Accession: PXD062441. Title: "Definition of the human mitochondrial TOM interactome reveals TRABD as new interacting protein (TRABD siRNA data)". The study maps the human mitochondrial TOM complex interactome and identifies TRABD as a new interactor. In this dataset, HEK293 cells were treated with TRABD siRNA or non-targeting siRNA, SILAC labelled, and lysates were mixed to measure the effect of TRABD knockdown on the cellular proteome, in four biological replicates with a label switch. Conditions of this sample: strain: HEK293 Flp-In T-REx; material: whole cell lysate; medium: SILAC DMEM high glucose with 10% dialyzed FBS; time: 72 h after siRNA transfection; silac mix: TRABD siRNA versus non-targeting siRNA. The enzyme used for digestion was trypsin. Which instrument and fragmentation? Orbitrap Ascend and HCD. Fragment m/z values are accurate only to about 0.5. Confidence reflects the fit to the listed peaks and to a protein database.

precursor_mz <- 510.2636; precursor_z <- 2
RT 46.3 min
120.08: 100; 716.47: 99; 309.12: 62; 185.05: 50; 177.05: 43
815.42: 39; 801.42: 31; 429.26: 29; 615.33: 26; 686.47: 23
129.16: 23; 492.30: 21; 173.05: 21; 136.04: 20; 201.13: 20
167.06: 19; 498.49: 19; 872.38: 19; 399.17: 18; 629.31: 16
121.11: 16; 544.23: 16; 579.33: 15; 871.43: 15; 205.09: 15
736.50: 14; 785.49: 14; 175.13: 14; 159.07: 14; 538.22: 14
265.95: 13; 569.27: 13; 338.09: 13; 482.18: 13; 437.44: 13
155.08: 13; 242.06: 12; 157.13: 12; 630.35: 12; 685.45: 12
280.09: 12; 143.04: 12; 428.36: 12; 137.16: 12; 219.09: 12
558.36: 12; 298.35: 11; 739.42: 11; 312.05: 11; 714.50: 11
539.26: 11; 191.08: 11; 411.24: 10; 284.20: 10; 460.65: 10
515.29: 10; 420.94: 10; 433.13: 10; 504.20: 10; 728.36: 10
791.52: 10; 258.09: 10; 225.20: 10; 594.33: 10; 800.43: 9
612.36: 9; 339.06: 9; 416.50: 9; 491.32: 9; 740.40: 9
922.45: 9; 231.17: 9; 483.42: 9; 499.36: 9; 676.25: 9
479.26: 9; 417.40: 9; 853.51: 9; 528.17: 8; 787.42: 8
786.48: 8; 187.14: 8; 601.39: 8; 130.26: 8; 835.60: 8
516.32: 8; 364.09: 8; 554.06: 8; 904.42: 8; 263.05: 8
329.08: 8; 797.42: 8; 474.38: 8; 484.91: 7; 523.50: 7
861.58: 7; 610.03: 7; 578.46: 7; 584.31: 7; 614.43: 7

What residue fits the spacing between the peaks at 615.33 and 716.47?
Delta = 101.14; match: threonine (T) (residue mass 101.05).

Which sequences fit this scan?
GFVTADMIR(+10) [secure, 99%]

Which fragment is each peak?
{"Imm-F": 120.08, "y6": 716.47, "y1": 185.05, "a2": 177.05, "y7": 815.42, "y3": 429.26, "y5": 615.33, "y1-H2O": 167.06, "y4": 544.23, "b2": 205.09, "y3-H2O": 411.24, "b2-H2O": 187.14, "y7-H2O": 797.42}

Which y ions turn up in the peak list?
y1, y3, y4, y5, y6 and y7.